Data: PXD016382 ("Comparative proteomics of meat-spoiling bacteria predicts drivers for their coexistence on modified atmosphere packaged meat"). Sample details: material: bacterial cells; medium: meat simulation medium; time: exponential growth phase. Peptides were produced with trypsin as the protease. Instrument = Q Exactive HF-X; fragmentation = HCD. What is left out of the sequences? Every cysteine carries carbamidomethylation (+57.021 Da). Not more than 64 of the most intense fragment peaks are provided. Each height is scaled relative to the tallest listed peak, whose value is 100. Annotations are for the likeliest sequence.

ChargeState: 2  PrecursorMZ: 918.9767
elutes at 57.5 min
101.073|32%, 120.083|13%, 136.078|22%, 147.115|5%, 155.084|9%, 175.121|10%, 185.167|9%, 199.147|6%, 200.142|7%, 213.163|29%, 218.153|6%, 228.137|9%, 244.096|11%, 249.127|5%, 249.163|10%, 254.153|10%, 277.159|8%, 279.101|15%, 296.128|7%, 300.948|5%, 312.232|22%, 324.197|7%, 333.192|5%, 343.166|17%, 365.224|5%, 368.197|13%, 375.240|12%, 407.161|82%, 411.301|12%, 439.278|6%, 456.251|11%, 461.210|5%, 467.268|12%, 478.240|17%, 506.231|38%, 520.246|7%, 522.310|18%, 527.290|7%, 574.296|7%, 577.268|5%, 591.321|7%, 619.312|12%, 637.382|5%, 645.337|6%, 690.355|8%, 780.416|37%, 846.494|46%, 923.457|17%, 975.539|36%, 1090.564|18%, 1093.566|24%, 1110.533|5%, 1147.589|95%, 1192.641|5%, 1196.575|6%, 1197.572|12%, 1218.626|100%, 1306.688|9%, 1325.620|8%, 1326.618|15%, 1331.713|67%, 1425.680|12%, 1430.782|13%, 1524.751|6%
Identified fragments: 101.073 is immonium Q | 120.083 is immonium F | 136.078 is immonium Y | 175.121 is y1 | 185.167 is int. VL-CO | 200.142 is int. QV-CO | 213.163 is int. VL | 228.137 is int. QV | 244.096 is int. DQ | 279.101 is b2 | 343.166 is int. DQV | 375.240 is y3 | 407.161 is b3 | 456.251 is int. DQVL | 506.231 is b4 | 522.310 is y4 | 574.296 is y10++ | 591.321 is a5 | 619.312 is b5 | 690.355 is b6 | 846.494 is y7 | 975.539 is y8 | 1090.564 is y9 | 1147.589 is y10 | 1218.626 is y11 | 1331.713 is y12 | 1430.782 is y13
Peptide matches:
1) YDQVLAGDEPNIFSLR (99%)
PTMs: none | Calculated monoisotopic mass: 1835.9054 Da | Precursor mass error: +18.2 ppm | Explained intensity: 67% | Bonds covered: 11 of 15 | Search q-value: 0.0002 | Source protein: Gfo/Idh/MocA family oxidoreductase (RAK27_08330, A0AAW9K5K4) | Residues whose order the peaks leave open: Y1-D2, P10-I12, S14-L15
Apparently also in the isolation window: IYPGVNVGIGGDDTLFAK, charge 2, m/z 918.49; its peaks: 147.115 is y1 | 218.153 is y2 | 277.159 is b2 | 365.224 is y3 | 923.457 is y9 | 1093.566 is y11 | 1192.641 is y12 | 1306.688 is y13